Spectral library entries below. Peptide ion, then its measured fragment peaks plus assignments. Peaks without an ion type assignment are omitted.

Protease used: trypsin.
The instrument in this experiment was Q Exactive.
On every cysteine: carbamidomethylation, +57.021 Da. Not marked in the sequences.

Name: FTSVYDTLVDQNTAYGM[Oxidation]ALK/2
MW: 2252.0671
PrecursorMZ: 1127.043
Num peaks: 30
231.113 25 b2-H2O
249.123 29 b2
318.145 71 b3-H2O
362.135 17 internal-YDT-H2O
380.144 16 internal-YDT
417.213 34 b4-H2O
471.293 35 y5-CH4SO
535.291 46 y5
634.355 33 y6-CH4SO
698.355 41 y6
705.394 19 y7-CH4SO
769.393 26 y7
870.442 20 y8
920.485 21 y9-CH4SO
984.483 25 y9
1048.544 27 y10-CH4SO
1095.514 19 y10-NH3
1112.538 32 y10
1163.570 90 y11-CH4SO
1227.567 100 y11
1262.639 65 y12-CH4SO
1326.637 74 y12
1375.724 34 y13-CH4SO
1439.717 23 y13
1476.774 29 y14-CH4SO
1540.768 24 y14
1591.797 29 y15-CH4SO
1655.792 25 y15
1754.859 32 y16-CH4SO
1818.860 23 y16
Assignment confidence: 99%

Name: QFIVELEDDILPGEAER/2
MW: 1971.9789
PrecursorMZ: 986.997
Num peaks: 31
175.119 18 y1
225.123 5 internal-EL-H2O
229.119 10 internal-VE
243.134 7 internal-EL
248.139 23 a2
258.121 20 b2-H2O
276.135 28 b2
342.202 7 internal-IVE
371.208 16 b3-H2O
375.198 11 y3
389.218 33 b3
471.260 10 b4-NH3
488.287 5 b4
504.243 6 y4
561.264 5 y5
600.303 12 b5-NH3
617.332 6 b5
641.289 9 y6-NH3
658.315 100 y6
771.400 35 y7
884.484 36 y8
999.509 32 y9
1089.514 5 b9
1114.538 36 y10
1225.569 9 y11-H2O
1243.580 49 y11
1356.666 51 y12
1467.698 16 y13-H2O
1485.708 49 y13
1584.778 47 y14
1697.862 20 y15
Assignment confidence: 99%

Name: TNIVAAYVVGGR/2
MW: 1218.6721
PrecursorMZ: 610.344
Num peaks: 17
86.097 50 imm. L/I
136.076 9 imm. Y
175.118 13 y1
199.071 6 b2-NH3
200.139 13 internal-NI-CO
214.119 8 internal-VGG
216.098 100 b2
228.134 20 internal-NI
329.182 29 b3
388.230 8 y4
405.214 5 internal-VAAY
487.299 11 y5
650.362 20 y6
721.399 32 y7
792.436 79 y8
891.505 52 y9
1004.589 13 y10
Assignment confidence: 99%

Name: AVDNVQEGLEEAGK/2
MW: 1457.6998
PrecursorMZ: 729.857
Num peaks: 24
143.118 100 a2
171.113 53 b2
186.124 19 y2-H2O
204.135 29 y2
230.077 44 internal-DN
275.172 42 y3
286.140 19 b3
329.146 37 internal-VDN
383.156 26 b4-NH3
386.204 13 y4-H2O
400.183 36 b4
404.214 32 y4
471.256 13 a5
482.225 17 b5-NH3
499.252 31 b5
533.257 32 y5
646.341 12 y6
814.391 14 y8-H2O
832.405 70 y8
943.438 91 y9-NH3
960.463 62 y9
1059.532 28 y10
1173.575 14 y11
1288.604 25 y12
Assignment confidence: 99%

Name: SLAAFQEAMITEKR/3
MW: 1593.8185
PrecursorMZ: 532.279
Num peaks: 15
120.081 74 imm. F
173.129 100 a2
201.123 35 b2
272.160 12 b3
276.134 14 internal-FQ
303.215 17 y2
329.148 6 internal-QEA
403.232 15 internal-LAAF
646.388 21 y5
777.429 20 y6
848.465 38 y7
977.509 44 y8
1087.548 17 y9-H2O
1105.568 20 y9
1252.634 12 y10
Assignment confidence: 99%